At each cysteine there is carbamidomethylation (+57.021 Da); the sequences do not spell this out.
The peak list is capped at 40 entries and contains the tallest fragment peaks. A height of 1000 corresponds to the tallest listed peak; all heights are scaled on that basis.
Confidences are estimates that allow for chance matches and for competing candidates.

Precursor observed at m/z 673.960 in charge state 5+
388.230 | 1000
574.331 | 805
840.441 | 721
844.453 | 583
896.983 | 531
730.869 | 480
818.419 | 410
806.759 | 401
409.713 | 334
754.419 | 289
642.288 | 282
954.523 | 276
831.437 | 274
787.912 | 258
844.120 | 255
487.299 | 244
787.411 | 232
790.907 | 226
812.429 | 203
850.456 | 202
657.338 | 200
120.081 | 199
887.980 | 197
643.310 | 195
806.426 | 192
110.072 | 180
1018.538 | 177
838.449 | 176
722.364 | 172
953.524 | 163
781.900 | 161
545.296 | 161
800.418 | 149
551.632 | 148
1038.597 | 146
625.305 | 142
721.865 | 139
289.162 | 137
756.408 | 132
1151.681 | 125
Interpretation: ELDHFPLEKRSEVVILFSAHSLPM[+15.9949]SVVNR
Est. probability: 90%
Chemical formula: C151H241N41O44S; Protein's organism: Homo sapiens; Measured neutral mass: 3364.764 Da; Order not shown by the fragments: E1-F5, P6-V13, S18-H20, P23-M24, N28-R29
Annotated peaks: imm H = 110.072, imm F = 120.081, y2 = 289.162, y3 = 388.230, y7++ = 409.713, y4 = 487.299, y5 = 574.331, b5 = 642.288, y12++ = 657.338, y13-H2O++ = 721.865, y13-H2O++ iso1 = 722.364, y13++ = 730.869, y7-CH4SO = 754.419, b13-H2O++ = 781.900, y14++ = 787.411, y14++ iso1 = 787.912, b13++ = 790.907, b21+++ = 812.429, y7 = 818.419, b14-H2O++ = 831.437, b14++ = 840.441, b15-H2O++ = 887.980, b15++ = 896.983, b16++ = 953.524, y9 = 1018.538

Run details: Species sampled: Homo sapiens. Proteolysis: trypsin. Which fragmentation method? HCD.